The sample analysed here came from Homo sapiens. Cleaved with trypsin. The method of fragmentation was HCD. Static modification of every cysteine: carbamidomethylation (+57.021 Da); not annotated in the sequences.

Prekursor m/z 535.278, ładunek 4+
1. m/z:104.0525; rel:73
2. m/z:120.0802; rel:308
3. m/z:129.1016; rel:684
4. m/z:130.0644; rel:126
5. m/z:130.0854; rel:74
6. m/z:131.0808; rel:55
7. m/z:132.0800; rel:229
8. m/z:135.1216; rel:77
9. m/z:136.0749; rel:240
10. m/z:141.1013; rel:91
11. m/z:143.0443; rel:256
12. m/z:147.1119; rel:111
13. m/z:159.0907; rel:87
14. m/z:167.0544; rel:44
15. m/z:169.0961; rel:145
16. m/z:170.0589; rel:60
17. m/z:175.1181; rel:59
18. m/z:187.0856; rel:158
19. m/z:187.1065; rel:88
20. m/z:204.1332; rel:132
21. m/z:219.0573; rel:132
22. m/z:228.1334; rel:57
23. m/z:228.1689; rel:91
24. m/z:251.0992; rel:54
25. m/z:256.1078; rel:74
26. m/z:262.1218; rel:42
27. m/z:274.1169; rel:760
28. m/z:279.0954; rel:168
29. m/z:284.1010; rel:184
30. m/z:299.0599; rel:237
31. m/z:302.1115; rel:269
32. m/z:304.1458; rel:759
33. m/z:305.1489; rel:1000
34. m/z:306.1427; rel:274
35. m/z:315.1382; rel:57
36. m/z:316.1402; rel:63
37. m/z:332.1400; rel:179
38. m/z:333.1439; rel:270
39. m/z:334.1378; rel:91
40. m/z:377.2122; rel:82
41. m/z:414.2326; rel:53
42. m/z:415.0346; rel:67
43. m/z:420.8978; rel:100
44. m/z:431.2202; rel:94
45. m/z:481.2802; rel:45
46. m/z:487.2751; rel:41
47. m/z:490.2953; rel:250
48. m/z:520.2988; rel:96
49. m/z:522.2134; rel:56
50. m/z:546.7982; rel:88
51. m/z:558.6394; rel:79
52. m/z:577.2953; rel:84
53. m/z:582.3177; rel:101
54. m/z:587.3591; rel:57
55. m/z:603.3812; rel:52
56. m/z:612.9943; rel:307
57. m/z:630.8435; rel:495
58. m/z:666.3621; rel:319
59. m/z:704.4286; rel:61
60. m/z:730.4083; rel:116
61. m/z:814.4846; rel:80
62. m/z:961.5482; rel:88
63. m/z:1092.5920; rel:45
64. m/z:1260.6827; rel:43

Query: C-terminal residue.
The residue is lysine (K).

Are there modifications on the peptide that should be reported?
No, none.

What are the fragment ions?
147.1119: y1
204.1332: y2
587.3591: y5
814.4846: y7
961.5482: y8
481.2802: y8^2
1092.5920: y9
546.7982: y9^2
582.3177: y10^2
1260.6827: y11
630.8435: y11^2
420.8978: y11^3
666.3621: y12^2
730.4083: y13^2
487.2751: y13^3
520.2988: y14^3
558.6394: y15^3
612.9943: y16^3
302.1115: b2
129.1016: y1-18
130.0854: y1-17
187.1065: y2-17
414.2326: y4-17
284.1010: b2-18
274.1169: a2
141.1013: internal AP-28
169.0961: internal AP
228.1334: internal NI
228.1689: internal VK
251.0992: internal YD-28
279.0954: internal YD
104.0525: imm(M)
120.0802: imm(F)
136.0749: imm(Y)
159.0907: imm(W)

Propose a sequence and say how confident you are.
{"DWYDVKAPAMFNIRNIGK": 0.99}